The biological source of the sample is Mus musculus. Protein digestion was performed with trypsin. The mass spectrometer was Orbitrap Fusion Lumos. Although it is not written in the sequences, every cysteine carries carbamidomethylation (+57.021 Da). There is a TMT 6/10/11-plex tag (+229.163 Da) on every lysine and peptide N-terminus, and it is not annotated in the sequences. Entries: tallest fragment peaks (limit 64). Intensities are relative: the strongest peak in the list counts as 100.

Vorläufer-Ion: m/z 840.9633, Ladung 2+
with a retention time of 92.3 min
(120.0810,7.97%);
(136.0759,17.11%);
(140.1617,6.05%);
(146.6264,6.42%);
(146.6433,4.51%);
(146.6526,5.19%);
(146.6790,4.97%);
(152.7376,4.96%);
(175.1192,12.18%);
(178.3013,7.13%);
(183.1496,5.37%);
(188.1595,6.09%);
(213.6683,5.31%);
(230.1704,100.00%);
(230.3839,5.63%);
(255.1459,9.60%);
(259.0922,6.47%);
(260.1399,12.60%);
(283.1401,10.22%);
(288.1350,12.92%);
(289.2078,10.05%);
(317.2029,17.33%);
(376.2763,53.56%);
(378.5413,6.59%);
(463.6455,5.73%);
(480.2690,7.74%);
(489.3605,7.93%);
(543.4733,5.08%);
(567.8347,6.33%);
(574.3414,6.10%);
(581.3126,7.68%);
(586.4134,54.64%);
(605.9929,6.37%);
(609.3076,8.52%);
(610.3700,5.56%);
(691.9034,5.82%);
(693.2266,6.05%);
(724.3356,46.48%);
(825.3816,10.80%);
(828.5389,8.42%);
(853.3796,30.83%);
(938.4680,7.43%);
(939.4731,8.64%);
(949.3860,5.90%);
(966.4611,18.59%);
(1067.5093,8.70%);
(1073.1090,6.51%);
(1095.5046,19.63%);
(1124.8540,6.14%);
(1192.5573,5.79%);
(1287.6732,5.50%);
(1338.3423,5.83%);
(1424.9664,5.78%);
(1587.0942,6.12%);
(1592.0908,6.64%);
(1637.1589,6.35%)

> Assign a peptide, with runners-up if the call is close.
SYEDELEPLK [near certain, 99%]

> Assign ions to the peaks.
y_1	376.2763
y_2	489.3605
y_3	586.4134
y_5	828.5389
b_1	317.2029
b_2	480.2690
b_3	609.3076
b_4	724.3356
b_5	853.3796
b_6	966.4611
b_7	1095.5046
b_8	1192.5573
a_1	289.2078
a_3	581.3126
a_5	825.3816
a_6	938.4680
a_7	1067.5093
Y immonium	136.0759
intact tag	230.1704
a_6 isotope	939.4731

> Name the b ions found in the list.
b1, b2, b3, b4, b5, b6, b7 and b8.

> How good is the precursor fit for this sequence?
Theoretical m/z = 840.9585, thus error = +5.8 ppm.